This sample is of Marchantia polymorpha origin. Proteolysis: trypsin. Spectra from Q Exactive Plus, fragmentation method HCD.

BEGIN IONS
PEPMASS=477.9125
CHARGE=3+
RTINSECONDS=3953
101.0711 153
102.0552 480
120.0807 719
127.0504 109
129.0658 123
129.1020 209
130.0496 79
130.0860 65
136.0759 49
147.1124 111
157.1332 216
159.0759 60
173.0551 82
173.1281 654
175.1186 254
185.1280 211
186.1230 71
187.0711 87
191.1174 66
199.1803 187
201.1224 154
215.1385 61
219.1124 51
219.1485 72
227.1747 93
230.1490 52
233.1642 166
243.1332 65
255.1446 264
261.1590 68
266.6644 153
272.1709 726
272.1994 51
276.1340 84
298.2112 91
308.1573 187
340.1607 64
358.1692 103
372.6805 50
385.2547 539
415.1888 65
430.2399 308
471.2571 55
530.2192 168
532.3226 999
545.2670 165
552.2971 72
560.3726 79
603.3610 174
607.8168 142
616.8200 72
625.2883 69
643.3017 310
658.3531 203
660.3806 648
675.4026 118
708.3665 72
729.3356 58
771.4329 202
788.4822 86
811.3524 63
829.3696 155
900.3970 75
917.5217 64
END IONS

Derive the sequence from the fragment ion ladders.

The 3+ precursor at m/z 477.9125 corresponds to a neutral mass of 1430.716 Da.

Reading the y ions from the C-terminus, with water plus a proton (19.018) as the start:
y1 175.1186: +156.1008 = R
y2 272.1709: +97.0523 = P
y3 385.2547: +113.0838 = L/I
y4 532.3226: +147.0679 = F
y5 603.3610: +71.0384 = A
y6 660.3806: +57.0196 = G
Difference between MH+ and the last y ion: 771.34 = residues left unassigned

b fragments, read from the N-terminus, starting with one proton (1.007):
b2 173.0551: +172.0478 = maybe D + G; order not shown
b4 358.1692: +185.1141 = maybe G + K; order not shown
b5 415.1888: +57.0196 = G
b6 530.2192: +115.0304 = D
b7 643.3017: +113.0825 = L/I
b? 829.3696: +186.0679 = maybe W, or A + D, or E + G; order not shown
b? 900.3970: +71.0274 = A

Joining the ladders at b 643.3017 and y 660.3806: 129.05 = E

So far the sequence reads [172.0478 Da][185.1141 Da]GDLEGAFLPR, with masses in place of the unread parts. Mass does not tell L from I, so L stands for either.

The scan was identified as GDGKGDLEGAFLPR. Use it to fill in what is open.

172.0478 Da is GD, whose residues add up to 172.048.
185.1141 Da is GK, whose residues add up to 185.116.
The peptide's calculated mass is 1430.715 Da.

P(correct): 99%
Peak labels: y4 (532.3226) | y2 (272.1709) | imm(F) (120.0807) | y6 (660.3806) | y3 (385.2547) | imm(E) (102.0552) | b7 (643.3017) | y2-NH3 (255.1446) | y1 (175.1186) | y5 (603.3610) | b6 (530.2192) | internal FL-CO (233.1642) | b9 (829.3696) | internal GA-CO (101.0711) | y4(2+) (266.6644) | internal GA (129.0658) | b4 (358.1692) | internal EG (187.0711) | internal GAF (276.1340) | b2 (173.0551) | b10 (900.3970) | internal GK (186.1230) | b7-H2O (625.2883) | internal FL (261.1590) | internal AF-CO (191.1174) | b5 (415.1888) | internal LE (243.1332) | b4-H2O (340.1607) | b9-H2O (811.3524) | internal LE-CO (215.1385) | internal EG-CO (159.0759) | internal AF (219.1124)